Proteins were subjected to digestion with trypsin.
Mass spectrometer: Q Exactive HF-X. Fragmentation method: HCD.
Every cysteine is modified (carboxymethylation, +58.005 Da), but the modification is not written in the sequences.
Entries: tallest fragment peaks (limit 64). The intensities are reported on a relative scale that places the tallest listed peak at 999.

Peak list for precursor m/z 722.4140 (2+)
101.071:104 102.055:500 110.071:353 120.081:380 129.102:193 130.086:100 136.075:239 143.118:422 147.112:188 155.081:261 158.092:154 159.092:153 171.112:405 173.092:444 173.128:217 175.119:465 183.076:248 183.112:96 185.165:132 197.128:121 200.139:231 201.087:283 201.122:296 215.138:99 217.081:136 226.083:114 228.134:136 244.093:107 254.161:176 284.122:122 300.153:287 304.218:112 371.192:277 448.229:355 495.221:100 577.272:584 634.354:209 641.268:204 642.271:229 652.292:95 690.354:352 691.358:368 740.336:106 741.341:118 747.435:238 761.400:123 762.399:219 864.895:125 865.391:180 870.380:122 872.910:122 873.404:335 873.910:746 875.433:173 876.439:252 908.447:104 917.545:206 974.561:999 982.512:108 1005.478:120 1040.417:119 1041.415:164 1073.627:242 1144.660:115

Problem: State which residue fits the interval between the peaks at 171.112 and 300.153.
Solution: Difference 129.041, in line with glutamate (E) (residue mass 129.043).

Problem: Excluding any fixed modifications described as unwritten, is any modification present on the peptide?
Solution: No, none to report.

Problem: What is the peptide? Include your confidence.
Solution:
  GIEAVGGLLSVTATR [confident]

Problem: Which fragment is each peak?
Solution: Imm-E 102.055; a2+ 143.118; y1-NH3+ 158.092; b2+ 171.112; y1+ 175.119; internal AVG 228.134; b3+ 300.153; b4+ 371.192; y6+ 634.354; y7+ 747.435; y9+ 917.545; y10+ 974.561; y11+ 1073.627; y12+ 1144.660

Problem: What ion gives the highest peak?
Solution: What appears at m/z 974.561 is y10+, namely the last 10 residues (GGLLSVTATR), charge 1+.

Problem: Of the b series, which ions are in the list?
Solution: b2, b3 and b4.